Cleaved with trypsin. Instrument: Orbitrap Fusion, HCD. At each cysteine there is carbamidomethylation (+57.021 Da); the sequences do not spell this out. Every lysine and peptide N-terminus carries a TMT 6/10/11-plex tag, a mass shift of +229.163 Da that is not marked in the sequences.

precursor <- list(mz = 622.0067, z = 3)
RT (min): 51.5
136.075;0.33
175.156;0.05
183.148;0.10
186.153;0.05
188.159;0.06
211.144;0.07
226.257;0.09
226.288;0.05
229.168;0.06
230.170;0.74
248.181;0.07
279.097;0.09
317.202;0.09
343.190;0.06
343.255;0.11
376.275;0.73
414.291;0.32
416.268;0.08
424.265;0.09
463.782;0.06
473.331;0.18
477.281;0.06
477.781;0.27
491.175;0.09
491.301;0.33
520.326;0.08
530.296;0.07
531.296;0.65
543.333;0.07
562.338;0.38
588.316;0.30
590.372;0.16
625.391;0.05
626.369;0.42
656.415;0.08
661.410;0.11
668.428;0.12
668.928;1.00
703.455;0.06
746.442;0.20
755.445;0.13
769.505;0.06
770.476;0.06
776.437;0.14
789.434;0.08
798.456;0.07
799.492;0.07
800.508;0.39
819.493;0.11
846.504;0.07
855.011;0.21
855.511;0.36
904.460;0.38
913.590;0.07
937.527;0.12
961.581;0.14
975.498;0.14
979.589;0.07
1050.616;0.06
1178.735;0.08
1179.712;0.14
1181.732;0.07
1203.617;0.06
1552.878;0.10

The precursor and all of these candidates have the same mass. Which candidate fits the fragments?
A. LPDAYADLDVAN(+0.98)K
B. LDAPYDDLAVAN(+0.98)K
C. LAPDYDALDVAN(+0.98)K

Option C: LAPDYDALDVAN(+0.98)K. Matching the b and y ions to the spectrum gives 10 for A, 9 for B and 12 for C.

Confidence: 0.99
Peak labels:
y1: 376.275
y2: 491.301
y3: 562.338
y4: 661.410
y5: 776.437
b1: 343.255
b2: 414.291
b4: 626.369
b5: 789.434
b6: 904.460
b7: 975.498
b9: 1203.617
PDYD internal: 491.175
imm Y: 136.075
cleaved tag: 230.170